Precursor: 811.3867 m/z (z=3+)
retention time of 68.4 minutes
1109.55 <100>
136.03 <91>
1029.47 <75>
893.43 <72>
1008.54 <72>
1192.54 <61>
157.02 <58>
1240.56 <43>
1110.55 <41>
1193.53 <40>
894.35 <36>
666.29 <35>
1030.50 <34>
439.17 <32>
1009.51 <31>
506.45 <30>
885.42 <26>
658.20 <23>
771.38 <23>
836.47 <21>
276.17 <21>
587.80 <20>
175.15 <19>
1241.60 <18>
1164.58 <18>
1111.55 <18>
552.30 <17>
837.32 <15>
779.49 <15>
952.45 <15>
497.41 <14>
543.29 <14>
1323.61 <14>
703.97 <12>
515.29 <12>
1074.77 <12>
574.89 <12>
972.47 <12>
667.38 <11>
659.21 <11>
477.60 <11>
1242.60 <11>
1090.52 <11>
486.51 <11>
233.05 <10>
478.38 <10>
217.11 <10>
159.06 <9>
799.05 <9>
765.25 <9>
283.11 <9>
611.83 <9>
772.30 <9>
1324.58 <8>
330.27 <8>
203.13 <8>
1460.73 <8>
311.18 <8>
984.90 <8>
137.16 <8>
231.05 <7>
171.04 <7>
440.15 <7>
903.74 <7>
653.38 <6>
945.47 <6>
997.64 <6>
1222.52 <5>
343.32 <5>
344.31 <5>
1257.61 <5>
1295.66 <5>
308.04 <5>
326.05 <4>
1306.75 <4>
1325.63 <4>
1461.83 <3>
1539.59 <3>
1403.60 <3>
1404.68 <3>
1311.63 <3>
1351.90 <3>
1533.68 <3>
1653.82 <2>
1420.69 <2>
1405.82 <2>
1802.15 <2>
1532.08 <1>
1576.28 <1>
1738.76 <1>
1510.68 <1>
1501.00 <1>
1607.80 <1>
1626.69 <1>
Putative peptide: SLRADDINSGYMTDGGLNLYTR
Certainty: 99%
Competing matches: n/a
PTMs: none; Molecular formula: C102H162N30O37S; Calculated mass: 2431.1438 Da; Precursor error: -2.3 ppm; Share of listed intensity explained: 77%; Backbone bonds with an ion: 17 of 21; Protein match: Neuron navigator 3 (Nav3, Q80TN7); Location: 831-852; Protein's organism: Mus musculus; Precursor neutral mass: 2431.138 Da; Order not shown by the fragments: S1-D5
Ions assigned: 175.15 (y1), 276.17 (y2), 439.17 (y3), 552.30 (y4), 666.29 (y5), 779.49 (y6), 836.47 (y7), 893.43 (y8), 1008.54 (y9), 1109.55 (y10), 1240.56 (y11), 1403.60 (y12), 1460.73 (y13), 945.47 (y17^2+), 543.29 (b5), 658.20 (b6), 771.38 (b7), 885.42 (b8), 972.47 (b9), 1029.47 (b10), 1192.54 (b11), 1323.61 (b12), 1539.59 (b14), 799.05 (b15^2+), 1653.82 (b16), 997.64 (b19^2+), 157.02 (y1-H2O), 1222.52 (y11-H2O), 611.83 (y11-H2O^2+), 587.80 (b11-H2O^2+), 653.38 (b12-H2O^2+), 703.97 (b13-H2O^2+), 515.29 (b10^2+ or a5), 136.03 (immonium Y), 440.15 (y3 isotope), 659.21 (b6 isotope), 667.38 (y5 isotope), 772.30 (b7 isotope), 894.35 (y8 isotope), 1009.51 (y9 isotope), 1030.50 (b10 isotope), 1110.55 (y10 isotope), 1193.53 (b11 isotope), 1241.60 (y11 isotope), 1324.58 (b12 isotope), 1404.68 (y12 isotope), 1461.83 (y13 isotope)

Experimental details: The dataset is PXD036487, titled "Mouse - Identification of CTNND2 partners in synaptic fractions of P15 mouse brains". The analysed material came from Mus musculus. The sample: strain: Swiss; material: brain synaptic membrane fraction; time: postnatal day 15. Protein cleavage by trypsin. Fragment spectra were generated by HCD and measured on Orbitrap Fusion. Fragment masses are of low resolution, good to about 0.5 m/z.